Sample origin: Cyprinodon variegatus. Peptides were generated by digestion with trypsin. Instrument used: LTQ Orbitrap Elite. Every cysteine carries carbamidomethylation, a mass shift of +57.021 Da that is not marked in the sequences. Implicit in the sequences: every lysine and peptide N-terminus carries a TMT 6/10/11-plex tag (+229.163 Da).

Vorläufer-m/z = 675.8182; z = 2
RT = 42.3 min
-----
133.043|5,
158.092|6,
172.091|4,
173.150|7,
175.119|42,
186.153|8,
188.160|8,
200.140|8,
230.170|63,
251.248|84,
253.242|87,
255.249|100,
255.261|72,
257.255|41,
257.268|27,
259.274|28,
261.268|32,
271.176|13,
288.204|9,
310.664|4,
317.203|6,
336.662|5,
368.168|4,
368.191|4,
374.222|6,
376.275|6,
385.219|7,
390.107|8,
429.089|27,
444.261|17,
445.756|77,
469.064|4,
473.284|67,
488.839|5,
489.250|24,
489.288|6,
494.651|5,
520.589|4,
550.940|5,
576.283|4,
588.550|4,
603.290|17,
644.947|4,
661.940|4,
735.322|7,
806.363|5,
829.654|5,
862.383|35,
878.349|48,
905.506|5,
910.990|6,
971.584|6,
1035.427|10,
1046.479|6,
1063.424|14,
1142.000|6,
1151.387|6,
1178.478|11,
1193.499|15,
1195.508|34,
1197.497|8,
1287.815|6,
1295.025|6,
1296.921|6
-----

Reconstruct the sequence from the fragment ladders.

Precursor record: m/z 675.8182 | charge 2+ | neutral mass 1349.622 Da.

We read the y series from the C-terminus, starting from water plus a proton (19.018):
y1 175.119: +156.101 = R
y2 288.204: +113.085 = L/I
y4 473.284: +185.080 = tentatively A + N, or G + Q, order unknown
y? 862.383: +389.099 = residues left unassigned
End of the y ladder to MH+: 488.25 = tentatively C(+57.02) + V, or M + Q, after taking off the terminal +229.16, order unknown

Reading from the N-terminal end, the b series starts at a proton (1.007):
b1 317.203: +316.196 = S with the terminal +229.16
b2 374.222: +57.019 = G
b3 489.250: +115.028 = D
b4 603.290: +114.040 = N
b6 878.349: +275.059 = tentatively C(+57.02) + D, order unknown
b8 1063.424: +185.075 = tentatively A + N, or G + Q, order unknown
What remains between the final b ion and the whole peptide (MH+, less water)? 269.19 = tentatively L/I + R, order unknown

From these steps alone: SGDN{275.059}{185.075}LR. L is written for L/I.

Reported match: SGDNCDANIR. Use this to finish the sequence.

275.059 Da is C[Carbamidomethyl]D, whose residues add up to 275.058.
185.075 Da is AN, whose residues add up to 185.080.
Total: 1349.620 Da calculated, 1349.622 Da from the precursor.

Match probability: 99%
Labelled peaks: 175.119 y1, 288.204 y2, 473.284 y4, 862.383 y7, 317.203 b1, 374.222 b2, 489.250 b3, 603.290 b4, 878.349 b6, 1063.424 b8, 158.092 y1-NH3, 271.176 y2-NH3, 385.219 y3-NH3, 390.107 int. DNC, 133.043 Imm-C(cam), 230.170 cleaved tag